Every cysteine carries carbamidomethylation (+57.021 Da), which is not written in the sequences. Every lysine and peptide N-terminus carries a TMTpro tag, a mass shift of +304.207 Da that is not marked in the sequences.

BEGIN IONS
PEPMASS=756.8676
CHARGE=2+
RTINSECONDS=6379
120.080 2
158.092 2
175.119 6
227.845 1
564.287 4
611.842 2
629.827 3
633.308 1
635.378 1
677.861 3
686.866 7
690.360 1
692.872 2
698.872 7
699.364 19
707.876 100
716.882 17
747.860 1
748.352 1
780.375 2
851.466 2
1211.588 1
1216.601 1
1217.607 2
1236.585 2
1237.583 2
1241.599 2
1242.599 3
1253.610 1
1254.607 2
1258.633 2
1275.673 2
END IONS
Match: SSRFS[+79.9663]GGFGAR 90%
Formula: C56[13C]7H99N18[15N]2O21P
Calculated mass: 1511.7207 Da
Mass error: -0.0 ppm
Protein: ATP-dependent RNA helicase DDX3X (DDX3X, O00571)
Position in protein: 590-600
Observed mass: 1511.721 Da
Fragment ions: F immonium = 120.08, y1-NH3+ = 158.09, y1+ = 175.12, y6+ = 564.29, y7-H3PO4+ = 633.31, b3+ = 635.38, precursor-H3PO4++ = 707.88, precursor-H2O++ = 747.86, precursor-NH3++ = 748.35, y8-H3PO4+ = 780.38, b5-H3PO4+ = 851.47

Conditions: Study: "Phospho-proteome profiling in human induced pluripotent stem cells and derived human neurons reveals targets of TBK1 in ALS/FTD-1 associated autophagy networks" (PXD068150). The sample was taken from Homo sapiens. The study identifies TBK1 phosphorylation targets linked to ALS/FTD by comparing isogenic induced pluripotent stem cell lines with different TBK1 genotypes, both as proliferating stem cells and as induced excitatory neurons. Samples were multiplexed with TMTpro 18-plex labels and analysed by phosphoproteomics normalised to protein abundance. For digestion, trypsin was used. Fragmentation by HCD.